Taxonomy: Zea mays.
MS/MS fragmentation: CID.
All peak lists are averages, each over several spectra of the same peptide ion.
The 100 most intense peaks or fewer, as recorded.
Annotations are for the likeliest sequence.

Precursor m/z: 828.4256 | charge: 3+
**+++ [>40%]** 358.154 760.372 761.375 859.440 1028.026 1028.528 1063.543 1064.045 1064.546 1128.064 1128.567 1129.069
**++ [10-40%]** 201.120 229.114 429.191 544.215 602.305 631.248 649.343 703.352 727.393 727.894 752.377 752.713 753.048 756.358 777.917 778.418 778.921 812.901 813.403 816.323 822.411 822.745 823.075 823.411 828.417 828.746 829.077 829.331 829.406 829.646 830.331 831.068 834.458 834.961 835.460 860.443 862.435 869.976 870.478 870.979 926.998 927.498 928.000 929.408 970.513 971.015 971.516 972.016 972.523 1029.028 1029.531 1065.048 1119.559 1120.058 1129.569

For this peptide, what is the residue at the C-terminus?
Lysine (K).

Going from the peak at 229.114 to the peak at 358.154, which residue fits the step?
Observed 129.040, residue mass 129.043, matched to glutamate (E).

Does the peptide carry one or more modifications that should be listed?
Nope.

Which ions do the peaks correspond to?
602.305 [y(6)], 703.352 [y(7) +T], 760.372 [y(8) +G], 859.440 [y(9) +V], 649.343 [y(13)^2+], 727.393 [y(14)^2+ +R], 777.917 [y(15)^2+ +T], 834.458 [y(16)^2+ +L], 869.976 [y(17)^2+ +A], 926.998 [y(18)^2+ +N], 970.513 [y(19)^2+ +S], 1028.026 [y(20)^2+ +D], 1063.543 [y(21)^2+ +A], 1128.064 [y(22)^2+ +E], 752.377 [y(22)^3+], 229.114 [b(2) +DI], 358.154 [b(3) +E], 429.191 [b(4) +A], 544.215 [b(5) +D], 631.248 [b(6) +S], 816.323 [b(8) +NA], 929.408 [b(9) +L], 756.358 [b(14)^2+], 812.901 [b(15)^2+ +L], 862.435 [b(16)^2+ +V], 1119.559 [y(22)-NH3^2+], 201.120 [a(2)], 822.411 [precursor-H2O^3+], 828.417 [precursor^3+], 727.894 [y(14)^2+ isotope], 752.713 [y(22)^3+ isotope], 753.048 [y(22)^3+ 2nd isotope], 761.375 [y(8) isotope], 778.418 [y(15)^2+ isotope], 778.921 [y(15)^2+ 2nd isotope], 813.403 [b(15)^2+ isotope], 822.745 [precursor-H2O^3+ isotope], 823.075 [precursor-H2O^3+ 2nd isotope], 823.411 [precursor-H2O^3+ 3rd isotope], 828.746 [precursor^3+ isotope], 829.077 [precursor^3+ 2nd isotope], 829.406 [precursor^3+ 3rd isotope], 834.961 [y(16)^2+ isotope], 835.460 [y(16)^2+ 2nd isotope], 860.443 [y(9) isotope], 870.478 [y(17)^2+ isotope], 870.979 [y(17)^2+ 2nd isotope], 927.498 [y(18)^2+ isotope], 928.000 [y(18)^2+ 2nd isotope], 971.015 [y(19)^2+ isotope], 971.516 [y(19)^2+ 2nd isotope], 972.016 [y(19)^2+ 3rd isotope], 1028.528 [y(20)^2+ isotope], 1029.028 [y(20)^2+ 2nd isotope], 1029.531 [y(20)^2+ 3rd isotope], 1064.045 [y(21)^2+ isotope], 1064.546 [y(21)^2+ 2nd isotope], 1065.048 [y(21)^2+ 3rd isotope], 1120.058 [y(22)-NH3^2+ isotope], 1128.567 [y(22)^2+ isotope], 1129.069 [y(22)^2+ 2nd isotope], 1129.569 [y(22)^2+ 3rd isotope]

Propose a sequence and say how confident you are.
DIEADSNALTRPVELVGTPGSVDK, probability 99%